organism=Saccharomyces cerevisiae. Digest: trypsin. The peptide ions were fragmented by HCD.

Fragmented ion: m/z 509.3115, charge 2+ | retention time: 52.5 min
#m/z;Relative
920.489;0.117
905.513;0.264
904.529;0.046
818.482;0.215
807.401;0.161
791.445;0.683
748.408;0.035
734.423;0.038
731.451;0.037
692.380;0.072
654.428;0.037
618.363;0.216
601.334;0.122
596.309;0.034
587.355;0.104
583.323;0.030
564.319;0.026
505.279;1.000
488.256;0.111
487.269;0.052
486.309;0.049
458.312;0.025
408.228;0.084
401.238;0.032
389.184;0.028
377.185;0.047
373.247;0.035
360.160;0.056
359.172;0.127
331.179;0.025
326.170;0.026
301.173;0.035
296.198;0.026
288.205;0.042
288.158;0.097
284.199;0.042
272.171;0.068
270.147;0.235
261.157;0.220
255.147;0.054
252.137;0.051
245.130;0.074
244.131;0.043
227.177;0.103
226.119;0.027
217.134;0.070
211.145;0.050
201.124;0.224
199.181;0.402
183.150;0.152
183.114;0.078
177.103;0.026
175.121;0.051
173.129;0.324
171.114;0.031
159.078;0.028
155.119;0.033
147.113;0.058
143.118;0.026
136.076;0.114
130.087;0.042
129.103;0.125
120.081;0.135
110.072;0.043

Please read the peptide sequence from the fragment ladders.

A precursor at m/z 509.3115 with charge 2+ means a neutral mass of 1016.608 Da.

y-ion series, C-terminus onward, starting at 19.018 (water plus a proton):
y1 175.121: +156.103 = R
y2 272.171: +97.050 = P
y4 486.309: +214.138 = a gap that could be L/I + T
y5 587.355: +101.046 = T
y6 734.423: +147.068 = F
y7 791.445: +57.022 = G
y8 904.529: +113.084 = L/I
MH+ minus the last y ion: 113.09 = L/I

b series, N-terminal residue first, counted from a proton (1.007):
b2 227.177: +226.170 = maybe L/I + L/I
b3 284.199: +57.022 = G

The steps fix LLGFT<gap 214.138>PR, where a mass stands for residues that they leave open. Each L may be isoleucine.

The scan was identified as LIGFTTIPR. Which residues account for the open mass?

214.138 = TI (calculated 214.132)
Calculated mass 1016.602 Da; observed 1016.608 Da.

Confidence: very strong, 99%
Identified fragments:
- y1+, 175.121
- y2+, 272.171
- y4+, 486.309
- y5+, 587.355
- y6+, 734.423
- y7+, 791.445
- y8+, 904.529
- b2+, 227.177
- b3+, 284.199
- y2-NH3+, 255.147
- a2+, 199.181
- immonium F, 120.081